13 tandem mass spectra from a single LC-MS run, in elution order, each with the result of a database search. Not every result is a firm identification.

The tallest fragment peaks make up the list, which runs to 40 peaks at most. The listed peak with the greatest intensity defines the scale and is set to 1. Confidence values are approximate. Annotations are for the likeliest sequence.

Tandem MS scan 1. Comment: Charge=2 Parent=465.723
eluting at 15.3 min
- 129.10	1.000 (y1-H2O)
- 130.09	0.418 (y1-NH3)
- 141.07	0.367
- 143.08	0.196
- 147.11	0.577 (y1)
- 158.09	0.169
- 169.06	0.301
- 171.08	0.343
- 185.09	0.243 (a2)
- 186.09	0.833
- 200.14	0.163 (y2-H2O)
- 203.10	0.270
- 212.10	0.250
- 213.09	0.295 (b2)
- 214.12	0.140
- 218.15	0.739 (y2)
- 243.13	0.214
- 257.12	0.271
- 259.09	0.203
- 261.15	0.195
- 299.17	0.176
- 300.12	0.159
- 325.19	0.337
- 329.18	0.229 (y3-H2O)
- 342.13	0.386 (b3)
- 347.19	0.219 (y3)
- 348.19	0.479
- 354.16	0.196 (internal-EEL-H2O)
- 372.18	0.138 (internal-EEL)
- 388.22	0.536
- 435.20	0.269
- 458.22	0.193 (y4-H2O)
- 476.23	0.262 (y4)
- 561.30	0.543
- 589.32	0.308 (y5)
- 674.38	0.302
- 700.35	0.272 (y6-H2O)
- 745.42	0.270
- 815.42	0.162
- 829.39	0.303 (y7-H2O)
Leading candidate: T(-h2o)EELEEAK
Estimated probability: 0.40
Close rivals: TE(-h2o)ELEEAK (0.35); TEE(-h2o)LEEAK (0.15)

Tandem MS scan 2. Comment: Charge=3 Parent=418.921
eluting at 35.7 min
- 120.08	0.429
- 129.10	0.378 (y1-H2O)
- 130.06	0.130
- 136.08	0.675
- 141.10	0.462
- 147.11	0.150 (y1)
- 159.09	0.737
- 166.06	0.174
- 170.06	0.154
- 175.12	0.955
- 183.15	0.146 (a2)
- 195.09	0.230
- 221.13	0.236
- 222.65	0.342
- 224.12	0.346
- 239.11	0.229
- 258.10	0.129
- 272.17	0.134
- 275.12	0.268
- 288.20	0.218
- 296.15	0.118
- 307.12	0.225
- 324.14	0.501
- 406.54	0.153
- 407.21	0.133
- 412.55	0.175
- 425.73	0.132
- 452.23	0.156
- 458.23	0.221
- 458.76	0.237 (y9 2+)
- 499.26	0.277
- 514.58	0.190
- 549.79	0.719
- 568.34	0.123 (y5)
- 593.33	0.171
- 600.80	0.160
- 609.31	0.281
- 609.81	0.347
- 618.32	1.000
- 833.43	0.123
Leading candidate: PIKPPGPPINPK
Estimated probability: 0.50
Close rivals: something unlisted (0.50)

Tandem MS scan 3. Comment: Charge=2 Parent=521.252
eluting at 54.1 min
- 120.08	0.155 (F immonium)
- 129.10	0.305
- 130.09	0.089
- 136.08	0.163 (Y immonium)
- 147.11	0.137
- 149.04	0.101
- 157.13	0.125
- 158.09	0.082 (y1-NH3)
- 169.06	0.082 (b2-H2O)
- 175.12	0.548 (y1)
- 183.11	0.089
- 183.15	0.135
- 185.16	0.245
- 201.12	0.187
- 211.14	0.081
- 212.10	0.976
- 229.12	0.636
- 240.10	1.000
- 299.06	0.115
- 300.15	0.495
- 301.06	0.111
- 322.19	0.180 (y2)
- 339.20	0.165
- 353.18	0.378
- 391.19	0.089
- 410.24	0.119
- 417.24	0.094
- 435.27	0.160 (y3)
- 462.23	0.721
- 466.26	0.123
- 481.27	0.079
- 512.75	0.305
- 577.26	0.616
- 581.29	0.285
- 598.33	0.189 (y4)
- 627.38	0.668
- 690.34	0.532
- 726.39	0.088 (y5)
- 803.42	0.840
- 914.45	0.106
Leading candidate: EGEQYLFR
Estimated probability: 0.90
Close rivals: -
Elemental formula: C47H68N12O15
Bond coverage: 5 of 7
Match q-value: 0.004
Taxon: Mus musculus
Order not fixed by the main ion series: E1-E3

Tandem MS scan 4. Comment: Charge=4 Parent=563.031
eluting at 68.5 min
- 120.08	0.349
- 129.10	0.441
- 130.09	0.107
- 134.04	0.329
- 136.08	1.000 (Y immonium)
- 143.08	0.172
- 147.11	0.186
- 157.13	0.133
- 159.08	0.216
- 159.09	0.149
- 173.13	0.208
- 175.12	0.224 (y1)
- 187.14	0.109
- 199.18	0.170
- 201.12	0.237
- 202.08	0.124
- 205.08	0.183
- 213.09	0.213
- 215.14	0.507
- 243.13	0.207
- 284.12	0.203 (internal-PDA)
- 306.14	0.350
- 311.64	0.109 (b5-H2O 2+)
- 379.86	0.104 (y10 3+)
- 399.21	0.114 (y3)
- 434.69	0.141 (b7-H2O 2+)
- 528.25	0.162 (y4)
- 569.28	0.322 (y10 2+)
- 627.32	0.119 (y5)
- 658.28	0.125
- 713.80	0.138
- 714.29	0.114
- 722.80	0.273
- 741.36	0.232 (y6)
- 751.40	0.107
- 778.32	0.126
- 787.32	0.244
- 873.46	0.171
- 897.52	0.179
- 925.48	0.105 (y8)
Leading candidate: QPYHNYT(-h2o)LLPDALNVEHSR
Estimated probability: 0.25
Close rivals: something unlisted (0.75)

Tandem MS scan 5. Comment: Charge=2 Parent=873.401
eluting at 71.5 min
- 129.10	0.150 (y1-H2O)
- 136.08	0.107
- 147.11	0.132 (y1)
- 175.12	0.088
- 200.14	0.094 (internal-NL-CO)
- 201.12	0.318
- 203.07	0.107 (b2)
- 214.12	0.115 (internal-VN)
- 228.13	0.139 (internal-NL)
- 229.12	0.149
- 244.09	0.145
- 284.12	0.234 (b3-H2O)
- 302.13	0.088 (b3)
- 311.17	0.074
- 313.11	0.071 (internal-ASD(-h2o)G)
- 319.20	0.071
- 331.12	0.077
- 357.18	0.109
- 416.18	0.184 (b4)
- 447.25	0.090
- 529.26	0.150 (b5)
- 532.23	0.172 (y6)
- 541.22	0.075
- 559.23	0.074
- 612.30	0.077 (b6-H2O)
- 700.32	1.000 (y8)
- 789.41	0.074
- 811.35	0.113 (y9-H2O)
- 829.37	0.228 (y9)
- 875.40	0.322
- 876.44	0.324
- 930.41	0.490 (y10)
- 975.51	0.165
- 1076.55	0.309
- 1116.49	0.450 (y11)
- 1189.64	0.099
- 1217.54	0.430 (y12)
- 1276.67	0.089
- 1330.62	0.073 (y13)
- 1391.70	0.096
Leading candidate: DSVNLTWTEPASD(-h2o)GGSK
Estimated probability: 0.45
Close rivals: DSVNLTWTEPASDGGS(-h2o)K (0.20); DSVNLTWTEPAS(-h2o)DGGSK (0.20); something unlisted (0.15)
Taxon: Mus musculus

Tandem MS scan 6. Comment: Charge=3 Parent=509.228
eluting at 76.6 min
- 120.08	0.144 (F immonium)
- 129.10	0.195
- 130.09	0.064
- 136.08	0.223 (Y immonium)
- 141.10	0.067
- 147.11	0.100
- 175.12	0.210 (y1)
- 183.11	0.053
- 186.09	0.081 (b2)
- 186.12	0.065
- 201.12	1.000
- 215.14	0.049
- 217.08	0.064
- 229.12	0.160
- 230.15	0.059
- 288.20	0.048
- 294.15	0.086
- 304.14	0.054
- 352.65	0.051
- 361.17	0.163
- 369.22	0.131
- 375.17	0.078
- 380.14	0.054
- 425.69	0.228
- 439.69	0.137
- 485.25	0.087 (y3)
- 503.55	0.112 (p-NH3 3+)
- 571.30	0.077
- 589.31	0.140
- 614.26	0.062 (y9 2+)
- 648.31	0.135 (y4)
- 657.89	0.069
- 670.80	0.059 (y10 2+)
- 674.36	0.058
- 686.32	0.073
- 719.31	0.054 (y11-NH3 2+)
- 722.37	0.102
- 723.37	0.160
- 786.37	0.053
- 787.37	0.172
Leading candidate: ANLLANNEYYFR + a calcium ion in place of two protons (+37.947 Da) (site open)
Estimated probability: 0.40
Close rivals: something unlisted (0.60)

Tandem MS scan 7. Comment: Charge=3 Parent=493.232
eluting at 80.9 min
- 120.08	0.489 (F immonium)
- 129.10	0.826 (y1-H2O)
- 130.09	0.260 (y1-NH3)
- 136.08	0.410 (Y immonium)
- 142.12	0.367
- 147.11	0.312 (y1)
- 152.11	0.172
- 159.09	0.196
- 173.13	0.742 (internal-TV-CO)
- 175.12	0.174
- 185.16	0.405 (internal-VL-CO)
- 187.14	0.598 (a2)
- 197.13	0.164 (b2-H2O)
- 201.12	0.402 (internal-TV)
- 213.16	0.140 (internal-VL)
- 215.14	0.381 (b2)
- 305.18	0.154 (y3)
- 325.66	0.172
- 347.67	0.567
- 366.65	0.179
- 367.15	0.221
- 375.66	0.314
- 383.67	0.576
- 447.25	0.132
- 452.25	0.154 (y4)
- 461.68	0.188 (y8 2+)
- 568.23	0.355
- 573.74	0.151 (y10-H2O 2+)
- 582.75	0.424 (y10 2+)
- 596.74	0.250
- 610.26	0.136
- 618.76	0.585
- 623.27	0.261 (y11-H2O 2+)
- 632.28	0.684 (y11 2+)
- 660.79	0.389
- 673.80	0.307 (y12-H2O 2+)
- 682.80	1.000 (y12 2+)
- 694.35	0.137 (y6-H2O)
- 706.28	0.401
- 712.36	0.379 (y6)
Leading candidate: LTVLEGDPYFTGK + a calcium ion in place of two protons (+37.947 Da) (site open)
Estimated probability: 0.90
Close rivals: -
Taxon: Mus musculus

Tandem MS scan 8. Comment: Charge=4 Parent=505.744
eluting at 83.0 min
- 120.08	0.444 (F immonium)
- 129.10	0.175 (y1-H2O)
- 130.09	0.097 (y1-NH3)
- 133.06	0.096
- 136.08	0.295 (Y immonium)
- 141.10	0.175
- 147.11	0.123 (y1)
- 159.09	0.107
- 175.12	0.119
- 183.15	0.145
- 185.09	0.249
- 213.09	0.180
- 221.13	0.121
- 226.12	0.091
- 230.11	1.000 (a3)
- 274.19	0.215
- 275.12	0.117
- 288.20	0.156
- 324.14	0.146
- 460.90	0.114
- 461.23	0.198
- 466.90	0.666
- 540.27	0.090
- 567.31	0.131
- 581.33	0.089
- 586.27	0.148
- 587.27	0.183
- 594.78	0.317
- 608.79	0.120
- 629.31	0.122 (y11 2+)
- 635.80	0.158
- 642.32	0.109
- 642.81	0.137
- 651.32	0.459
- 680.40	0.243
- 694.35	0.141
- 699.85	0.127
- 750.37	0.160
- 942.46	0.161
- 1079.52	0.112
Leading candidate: AEGNSRFTYTALKDGC(cam)TK at M+1
Estimated probability: 0.30
Close rivals: something unlisted (0.70)

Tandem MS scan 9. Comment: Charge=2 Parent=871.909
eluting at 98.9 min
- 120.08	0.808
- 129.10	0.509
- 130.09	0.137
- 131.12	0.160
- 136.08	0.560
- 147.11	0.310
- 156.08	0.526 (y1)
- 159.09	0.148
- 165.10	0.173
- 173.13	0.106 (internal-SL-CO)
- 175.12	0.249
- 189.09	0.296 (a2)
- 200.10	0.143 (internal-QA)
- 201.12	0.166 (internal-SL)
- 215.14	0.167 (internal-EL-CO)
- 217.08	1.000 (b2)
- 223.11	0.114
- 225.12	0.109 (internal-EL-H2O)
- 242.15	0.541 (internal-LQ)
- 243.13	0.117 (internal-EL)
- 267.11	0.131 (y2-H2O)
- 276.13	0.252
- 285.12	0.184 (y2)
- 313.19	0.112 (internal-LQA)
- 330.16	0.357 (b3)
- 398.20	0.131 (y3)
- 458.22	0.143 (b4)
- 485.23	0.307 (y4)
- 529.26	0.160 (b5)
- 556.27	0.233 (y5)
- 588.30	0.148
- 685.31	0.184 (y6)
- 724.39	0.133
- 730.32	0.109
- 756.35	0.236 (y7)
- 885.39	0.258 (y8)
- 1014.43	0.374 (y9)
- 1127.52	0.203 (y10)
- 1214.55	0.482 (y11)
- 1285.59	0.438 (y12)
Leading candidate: SELQASLEEAEASLEH
Estimated probability: 0.99
Close rivals: -
Elemental formula: C72H115N19O31
Bond coverage: 14 of 15
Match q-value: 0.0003
Taxon: Mus musculus
Order not fixed by the main ion series: S1-E2

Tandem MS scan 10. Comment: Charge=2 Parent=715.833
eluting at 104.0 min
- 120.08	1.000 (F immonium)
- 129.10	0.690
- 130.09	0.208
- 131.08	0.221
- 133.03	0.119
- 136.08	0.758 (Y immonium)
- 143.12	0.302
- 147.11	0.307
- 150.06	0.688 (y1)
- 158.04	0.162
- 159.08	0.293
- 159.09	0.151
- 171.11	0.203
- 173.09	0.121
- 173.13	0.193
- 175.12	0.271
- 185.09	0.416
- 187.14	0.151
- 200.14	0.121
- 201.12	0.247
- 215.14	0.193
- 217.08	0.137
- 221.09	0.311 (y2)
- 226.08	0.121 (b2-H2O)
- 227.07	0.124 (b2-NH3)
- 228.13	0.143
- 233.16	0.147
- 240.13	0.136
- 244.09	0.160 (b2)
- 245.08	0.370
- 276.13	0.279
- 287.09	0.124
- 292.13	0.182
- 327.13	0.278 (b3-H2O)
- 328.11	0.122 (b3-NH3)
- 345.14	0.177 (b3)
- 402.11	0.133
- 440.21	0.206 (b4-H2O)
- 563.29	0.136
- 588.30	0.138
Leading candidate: ENTLYQFQVSAM
Estimated probability: 0.60
Close rivals: something unlisted (0.40)

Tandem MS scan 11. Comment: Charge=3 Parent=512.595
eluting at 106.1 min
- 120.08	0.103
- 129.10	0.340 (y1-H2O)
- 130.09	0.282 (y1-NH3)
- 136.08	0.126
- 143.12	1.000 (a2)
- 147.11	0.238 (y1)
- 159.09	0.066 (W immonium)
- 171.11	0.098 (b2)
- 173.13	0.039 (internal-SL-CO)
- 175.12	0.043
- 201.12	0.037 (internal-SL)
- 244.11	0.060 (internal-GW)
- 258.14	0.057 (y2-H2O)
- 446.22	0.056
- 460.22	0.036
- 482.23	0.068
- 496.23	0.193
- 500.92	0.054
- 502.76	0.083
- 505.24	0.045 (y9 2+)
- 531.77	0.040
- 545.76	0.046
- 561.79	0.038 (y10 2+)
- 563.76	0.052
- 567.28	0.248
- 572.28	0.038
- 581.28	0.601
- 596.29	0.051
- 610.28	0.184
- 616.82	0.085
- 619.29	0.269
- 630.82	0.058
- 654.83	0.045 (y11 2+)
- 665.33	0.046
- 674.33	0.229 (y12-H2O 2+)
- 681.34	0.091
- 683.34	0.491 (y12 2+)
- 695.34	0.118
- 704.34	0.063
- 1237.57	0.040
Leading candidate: GIGWIPIGSLEVEK + a calcium ion in place of two protons (+37.947 Da) (site open)
Estimated probability: 0.40
Close rivals: something unlisted (0.60)

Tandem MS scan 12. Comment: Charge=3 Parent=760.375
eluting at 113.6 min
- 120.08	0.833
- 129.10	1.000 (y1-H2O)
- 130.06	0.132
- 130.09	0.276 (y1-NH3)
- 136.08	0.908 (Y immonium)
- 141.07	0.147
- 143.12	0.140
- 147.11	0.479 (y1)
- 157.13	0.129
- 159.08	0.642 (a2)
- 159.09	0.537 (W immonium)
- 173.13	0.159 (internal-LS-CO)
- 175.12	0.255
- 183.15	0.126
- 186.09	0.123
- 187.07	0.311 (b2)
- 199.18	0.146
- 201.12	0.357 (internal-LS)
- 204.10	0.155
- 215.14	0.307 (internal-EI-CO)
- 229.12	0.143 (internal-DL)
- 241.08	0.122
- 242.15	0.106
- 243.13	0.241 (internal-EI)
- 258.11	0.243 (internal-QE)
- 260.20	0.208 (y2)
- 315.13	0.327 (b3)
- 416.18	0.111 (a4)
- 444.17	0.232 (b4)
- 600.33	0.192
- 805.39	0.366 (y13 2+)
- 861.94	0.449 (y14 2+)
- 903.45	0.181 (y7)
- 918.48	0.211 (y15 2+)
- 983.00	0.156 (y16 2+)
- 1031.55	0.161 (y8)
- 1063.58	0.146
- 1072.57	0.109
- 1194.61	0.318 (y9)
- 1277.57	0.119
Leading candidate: N(deam)AQEILSDNVYKDDLNWLK
Estimated probability: 0.70
Close rivals: NAQ(deam)EILSDNVYKDDLNWLK (0.25)
Taxon: Mus musculus

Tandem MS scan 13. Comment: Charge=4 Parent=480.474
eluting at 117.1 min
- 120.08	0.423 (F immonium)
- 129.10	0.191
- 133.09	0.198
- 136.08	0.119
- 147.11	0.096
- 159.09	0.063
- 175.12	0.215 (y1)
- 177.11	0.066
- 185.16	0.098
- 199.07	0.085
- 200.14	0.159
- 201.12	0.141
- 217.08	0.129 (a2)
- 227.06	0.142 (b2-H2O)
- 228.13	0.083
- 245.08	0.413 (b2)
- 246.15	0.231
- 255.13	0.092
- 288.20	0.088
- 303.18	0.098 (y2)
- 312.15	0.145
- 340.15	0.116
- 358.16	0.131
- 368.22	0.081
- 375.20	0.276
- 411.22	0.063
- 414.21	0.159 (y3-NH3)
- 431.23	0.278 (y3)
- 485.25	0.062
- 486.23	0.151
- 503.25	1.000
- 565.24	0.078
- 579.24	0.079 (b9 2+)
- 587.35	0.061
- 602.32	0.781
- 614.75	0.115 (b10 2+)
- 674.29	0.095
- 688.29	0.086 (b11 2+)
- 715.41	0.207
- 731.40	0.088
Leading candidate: DEKEFEELVAFIQQR plus a calcium ion in place of two protons (+37.947 Da), site not determined
Estimated probability: 0.90
Close rivals: -
Taxon: Mus musculus

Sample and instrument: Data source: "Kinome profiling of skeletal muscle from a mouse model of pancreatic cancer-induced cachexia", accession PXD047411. The sample derives from Mus musculus. The study examines how pancreatic cancer-induced cachexia changes the active kinome of skeletal muscle. Mice received orthotopic pancreatic cancer cells or a sham surgery. Quadriceps muscle was collected when tumour-bearing mice showed cachexia and was profiled by kinase inhibitor bead enrichment and LC-MS/MS. Sample conditions: strain: C57BL/6J; material: quadriceps muscle; extract: multiplexed kinase inhibitor bead enrichment. Protein digestion was performed with trypsin. Instrument: Q Exactive HF (fragmentation by HCD).